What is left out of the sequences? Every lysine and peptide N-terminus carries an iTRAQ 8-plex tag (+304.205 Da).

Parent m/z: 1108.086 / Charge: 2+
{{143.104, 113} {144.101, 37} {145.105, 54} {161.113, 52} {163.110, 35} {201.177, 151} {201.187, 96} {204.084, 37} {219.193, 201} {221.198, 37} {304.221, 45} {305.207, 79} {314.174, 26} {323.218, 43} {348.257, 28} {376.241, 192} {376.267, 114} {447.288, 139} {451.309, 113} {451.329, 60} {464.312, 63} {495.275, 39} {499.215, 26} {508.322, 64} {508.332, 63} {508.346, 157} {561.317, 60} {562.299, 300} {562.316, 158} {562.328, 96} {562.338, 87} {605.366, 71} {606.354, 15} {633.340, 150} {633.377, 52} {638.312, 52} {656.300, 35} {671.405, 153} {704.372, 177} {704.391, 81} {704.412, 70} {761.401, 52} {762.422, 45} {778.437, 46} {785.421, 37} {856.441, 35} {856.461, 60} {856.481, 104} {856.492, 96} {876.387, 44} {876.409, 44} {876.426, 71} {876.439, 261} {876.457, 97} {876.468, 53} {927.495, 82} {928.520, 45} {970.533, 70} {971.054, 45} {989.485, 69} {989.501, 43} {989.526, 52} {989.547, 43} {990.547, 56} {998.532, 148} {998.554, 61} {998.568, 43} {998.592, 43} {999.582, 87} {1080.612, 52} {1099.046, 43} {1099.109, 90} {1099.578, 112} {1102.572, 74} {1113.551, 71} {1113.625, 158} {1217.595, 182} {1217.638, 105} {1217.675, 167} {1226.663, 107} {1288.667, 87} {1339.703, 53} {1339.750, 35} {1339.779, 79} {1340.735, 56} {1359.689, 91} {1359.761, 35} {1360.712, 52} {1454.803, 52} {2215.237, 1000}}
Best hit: AADAAGDLLDAAGQYGK
Match probability: 99%
Competing matches: none
Modified residues: only the fixed ones
Chemical formula: C82[13C]14H155N25[15N]2O32
Calculated mass: 2214.1742 Da
Explained intensity: 25%
Bonds covered: 12 of 16
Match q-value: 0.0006
From protein: Nodulin-related protein 1 (Ahy_B03g062506, A0A444ZUV7)
Taxon: Arachis hypogaea
Residues whose order the peaks leave open: A1-A2, L9-D10, G13-Q14, G16-K17
Ion assignments: 876.439: b7 | 562.316: b3 | 508.346: y2 | 671.405: y3 | 633.340: b4 | 447.288: b2 | 1099.578: p-NH3^2 | 1226.663: y9 | 1217.638: b10 | 856.481: y5 | 1359.689: b12 | 1099.109: p-H2O^2 | 1288.667: b11 | 704.391: b5 | 998.554: y7 | 1454.803: y11 | 761.401: b6 | 989.526: b8 | 1339.750: y10 | 348.257: a1

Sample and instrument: Biological source: Arachis hypogaea. Conditions of this sample: run type: fraction series; material: shell; extract: high-pH reversed-phase peptide fraction; itraq channels: mixed treatment conditions. The peptides come from proteins digested with trypsin. Spectrometer: TripleTOF 5600.